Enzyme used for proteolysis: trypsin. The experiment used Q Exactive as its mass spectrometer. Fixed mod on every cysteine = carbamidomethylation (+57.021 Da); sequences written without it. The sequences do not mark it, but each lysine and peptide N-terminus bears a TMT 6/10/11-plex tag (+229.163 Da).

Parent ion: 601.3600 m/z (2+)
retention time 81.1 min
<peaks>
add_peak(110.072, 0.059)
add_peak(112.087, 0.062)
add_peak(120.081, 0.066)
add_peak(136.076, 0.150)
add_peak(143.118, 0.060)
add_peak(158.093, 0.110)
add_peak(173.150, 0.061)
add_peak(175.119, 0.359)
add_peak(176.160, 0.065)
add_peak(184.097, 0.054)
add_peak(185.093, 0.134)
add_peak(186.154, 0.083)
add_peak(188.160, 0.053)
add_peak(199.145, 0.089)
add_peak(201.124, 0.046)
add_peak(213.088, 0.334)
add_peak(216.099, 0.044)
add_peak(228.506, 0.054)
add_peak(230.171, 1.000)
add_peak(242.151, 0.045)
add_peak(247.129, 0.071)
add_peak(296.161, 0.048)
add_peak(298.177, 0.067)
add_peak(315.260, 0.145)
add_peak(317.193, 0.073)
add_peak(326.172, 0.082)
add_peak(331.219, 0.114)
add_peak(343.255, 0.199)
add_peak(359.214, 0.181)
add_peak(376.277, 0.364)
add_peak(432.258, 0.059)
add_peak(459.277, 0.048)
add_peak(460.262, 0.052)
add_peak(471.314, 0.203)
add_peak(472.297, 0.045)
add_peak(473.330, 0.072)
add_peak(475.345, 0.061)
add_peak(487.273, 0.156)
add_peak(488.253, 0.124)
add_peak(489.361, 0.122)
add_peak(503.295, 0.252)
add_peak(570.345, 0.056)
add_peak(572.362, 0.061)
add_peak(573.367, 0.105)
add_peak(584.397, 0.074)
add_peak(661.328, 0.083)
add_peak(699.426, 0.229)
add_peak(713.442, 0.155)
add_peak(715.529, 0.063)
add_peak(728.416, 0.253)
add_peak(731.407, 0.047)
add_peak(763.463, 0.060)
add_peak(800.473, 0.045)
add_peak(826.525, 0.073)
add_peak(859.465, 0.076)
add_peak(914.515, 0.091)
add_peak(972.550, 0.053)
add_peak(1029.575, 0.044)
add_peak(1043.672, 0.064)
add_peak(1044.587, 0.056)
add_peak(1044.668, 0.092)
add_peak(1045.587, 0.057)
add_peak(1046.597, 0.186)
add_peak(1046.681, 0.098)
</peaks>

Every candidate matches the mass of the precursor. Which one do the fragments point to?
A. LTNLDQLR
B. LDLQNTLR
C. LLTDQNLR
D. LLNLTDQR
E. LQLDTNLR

The answer is LQLDTNLR, option E. b and y ions with a match: 4 for A, 6 for B, 5 for C, 3 for D and 10 for E.

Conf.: 0.99
Annotation: 230.171 = cleaved tag; 175.119 = y1; 503.295 = y4; 699.426 = b4; 471.314 = b2; 343.255 = b1; 315.260 = a1; 158.093 = y1-17; 914.515 = b6; 859.465 = y7; 584.397 = b3; 112.087 = imm R-17; 731.407 = y6; 800.473 = b5